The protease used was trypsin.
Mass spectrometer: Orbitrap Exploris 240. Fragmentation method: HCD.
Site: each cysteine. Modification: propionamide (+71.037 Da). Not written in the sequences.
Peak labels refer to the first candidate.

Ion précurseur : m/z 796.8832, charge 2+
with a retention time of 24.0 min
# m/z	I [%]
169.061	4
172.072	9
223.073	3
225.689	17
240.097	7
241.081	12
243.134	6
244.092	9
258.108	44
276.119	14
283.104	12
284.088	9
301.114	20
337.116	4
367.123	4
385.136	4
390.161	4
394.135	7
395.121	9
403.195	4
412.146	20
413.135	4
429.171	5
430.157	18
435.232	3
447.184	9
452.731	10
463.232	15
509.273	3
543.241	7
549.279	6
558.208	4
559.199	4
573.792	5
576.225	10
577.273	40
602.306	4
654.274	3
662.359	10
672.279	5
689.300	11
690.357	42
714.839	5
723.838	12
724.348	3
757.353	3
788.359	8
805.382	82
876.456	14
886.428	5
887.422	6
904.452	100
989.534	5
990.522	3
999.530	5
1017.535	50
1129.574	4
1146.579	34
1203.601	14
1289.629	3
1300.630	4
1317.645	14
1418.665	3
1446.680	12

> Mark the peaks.
276.119 y2 | 390.161 y3 | 447.184 y4 | 576.225 y5 | 463.232 b4 | 577.273 b5 | 690.357 b6 | 1017.535 b9 | 1146.579 b10 | 1203.601 b11 | 1317.645 b12 | 1446.680 b13 | 258.108 y2-H2O | 429.171 y4-H2O | 430.157 y4-NH3 | 558.208 y5-H2O | 559.199 y5-NH3 | 757.353 y7-NH3 | 999.530 b9-H2O | 1300.630 b12-NH3 | 662.359 a6 | 989.534 a9 | 788.359 precursor-NH3^2 | 172.072 int. GN

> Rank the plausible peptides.
- LGEYNIEVVEGNEQ - fairly confident

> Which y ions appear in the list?
y2, y3, y4 and y5.

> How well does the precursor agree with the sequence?
The expected m/z is 796.8756, making the error +9.6 ppm.

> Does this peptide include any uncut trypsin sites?
No missed sites.